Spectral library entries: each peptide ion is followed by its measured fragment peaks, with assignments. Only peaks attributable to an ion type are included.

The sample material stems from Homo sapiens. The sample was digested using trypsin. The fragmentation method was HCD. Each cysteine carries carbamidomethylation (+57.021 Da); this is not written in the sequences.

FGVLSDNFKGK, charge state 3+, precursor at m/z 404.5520
120.08 100 (imm F)
129.10 35 (y(1)-H2O)
130.09 3 (y(1)-NH3)
147.11 4 (y(1))
157.10 8 (int(GV))
173.13 11 (int(LS-CO))
175.07 1 (int(SD-CO))
177.10 8 (a(2))
185.16 11 (int(VL-CO))
186.12 1 (y(2)-H2O)
187.11 1 (y(2)-NH3)
201.12 6 (int(LS))
203.07 2 (int(SD))
204.13 7 (y(2))
205.10 11 (b(2))
213.16 2 (int(VL))
230.08 1 (int(DN))
270.18 2 (int(GVL))
276.17 3 (a(3))
304.17 3 (b(3))
314.22 2 (y(3)-H2O)
317.11 4 (int(SDN))
332.23 5 (y(3))
354.69 2 (y(6)++)
398.20 5 (y(7)++)
445.74 1 (y(8)-H2O++)
454.74 7 (y(8)++)
464.18 3 (int(SDNF))
479.30 4 (y(4))
593.34 7 (y(5))
708.37 8 (y(6))
777.38 1 (y(7)-H2O)
778.37 2 (y(7)-NH3)
795.40 27 (y(7))
890.47 1 (y(8)-H2O)
891.46 1 (y(8)-NH3)
908.48 9 (y(8))
Match confidence: 99%

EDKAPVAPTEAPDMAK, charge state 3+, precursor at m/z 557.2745
102.06 12 (a(1))
129.10 48 (y(1)-H2O)
130.09 17 (y(1)-NH3)
141.10 8 (int(AP-CO))
147.11 32 (y(1))
169.10 11 (int(AP))
169.13 15 (int(PV-CO))
171.11 31 (int(VA))
181.10 16 (int(PT-H2O))
197.13 10 (int(PV))
199.11 27 (int(PT))
200.14 11 (y(2)-H2O)
213.09 23 (int(PD))
218.15 22 (y(2))
268.16 23 (int(APV))
271.13 9 (b(5)++)
281.14 10 (y(5)++)
284.12 11 (int(APD))
310.14 11 (int(PTE-H2O))
328.15 12 (int(PTE))
339.20 14 (int(APVA))
344.13 10 (int(PDM))
349.19 29 (y(3))
373.17 8 (b(3))
399.19 14 (int(APTE))
415.16 15 (int(APDM))
422.70 8 (y(8)-H2O++)
426.20 46 (b(4)-H2O)
444.21 37 (b(4))
464.22 7 (y(4))
471.22 11 (y(9)-H2O++)
480.23 95 (y(9)++)
523.25 16 (b(5)-H2O)
541.26 13 (b(5))
561.27 100 (y(5))
622.32 45 (b(6)-H2O)
632.31 69 (y(6))
640.33 29 (b(6))
683.37 10 (a(7))
693.36 48 (b(7)-H2O)
711.37 45 (b(7))
743.34 13 (y(7)-H2O)
761.35 60 (y(7))
844.38 9 (y(8)-H2O)
862.40 72 (y(8))
941.44 26 (y(9)-H2O)
959.45 47 (y(9))
Match confidence: 99%

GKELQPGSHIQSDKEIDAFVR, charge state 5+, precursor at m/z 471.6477
101.07 47 (imm Q)
102.06 44 (imm E)
110.07 44 (imm H)
120.08 58 (imm F)
175.12 38 (y(1))
186.12 68 (b(2))
274.19 34 (y(2))
297.16 49 (b(3)-H2O)
315.17 87 (b(3))
379.17 27 (int(PGSH))
395.20 18 (int(GSHI))
400.25 24 (a(4))
410.24 19 (b(4)-H2O)
421.26 36 (y(3))
428.25 75 (b(4))
468.24 19 (precursor-NH3^5)
492.26 27 (int(PGSHI))
492.29 100 (y(4))
600.31 60 (y(16)+++)
607.32 97 (y(5))
720.40 94 (y(6))
849.44 43 (y(7))
851.43 31 (y(15)++)
Match confidence: 99%

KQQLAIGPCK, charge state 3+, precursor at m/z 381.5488
120.08 11 (b(2)-H2O++)
127.09 13 (int(GP-CO))
129.10 19 (y(1)-H2O)
130.09 7 (y(1)-NH3)
133.04 13 (imm C(cam))
147.11 10 (y(1))
155.08 9 (int(GP))
171.11 4 (int(IG))
202.60 12 (y(3)++)
230.10 6 (int(PC-CO))
231.11 8 (y(4)++)
239.15 3 (b(2)-H2O)
240.13 5 (b(2)-NH3)
242.15 5 (int(QL))
249.65 4 (b(4)++)
257.12 7 (int(QQ))
257.16 7 (b(2))
258.09 13 (int(PC))
289.13 5 (y(2)-H2O)
307.14 22 (y(2))
313.19 8 (int(QLA))
315.11 21 (int(GPC))
367.21 7 (b(3)-H2O)
368.19 9 (b(3)-NH3)
370.20 6 (int(QQL))
385.22 45 (b(3))
386.18 4 (y(3)-H2O)
404.20 44 (y(3))
443.20 5 (y(4)-H2O)
461.22 100 (y(4))
470.31 4 (a(4))
480.29 3 (b(4)-H2O)
481.27 9 (b(4)-NH3)
498.30 36 (b(4))
541.34 5 (a(5))
551.33 5 (b(5)-H2O)
552.31 12 (b(5)-NH3)
569.34 38 (b(5))
574.30 42 (y(5))
645.34 8 (y(6))
Match confidence: 99%

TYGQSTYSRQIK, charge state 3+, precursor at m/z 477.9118
101.07 11 (imm Q)
129.10 13 (y(1)-H2O)
130.09 9 (y(1)-NH3)
136.08 33 (imm Y)
147.11 16 (y(1))
186.09 15 (int(GQ))
193.10 8 (int(YG-CO))
221.09 2 (int(YG))
237.12 100 (a(2))
255.11 2 (int(GQS-H2O))
260.20 2 (y(2))
265.12 7 (b(2))
273.12 2 (int(GQS))
304.13 2 (b(3)-H2O)
349.15 2 (int(YGQ))
448.25 4 (y(7)++)
471.91 3 (precursor-H2O+++)
472.25 3 (precursor-H2O+++ isotope)
491.77 12 (y(8)++)
546.79 4 (y(9)-H2O++)
547.29 8 (y(9)-NH3++)
555.80 5 (y(9)++)
575.30 4 (y(10)-H2O++)
575.80 8 (y(10)-NH3++)
584.31 67 (y(10)++)
631.39 7 (y(5))
657.33 2 (y(11)-NH3++)
665.84 11 (y(11)++)
794.45 10 (y(6))
895.50 8 (y(7))
964.52 2 (y(8)-H2O)
965.50 3 (y(8)-NH3)
982.53 22 (y(8))
Match confidence: 99%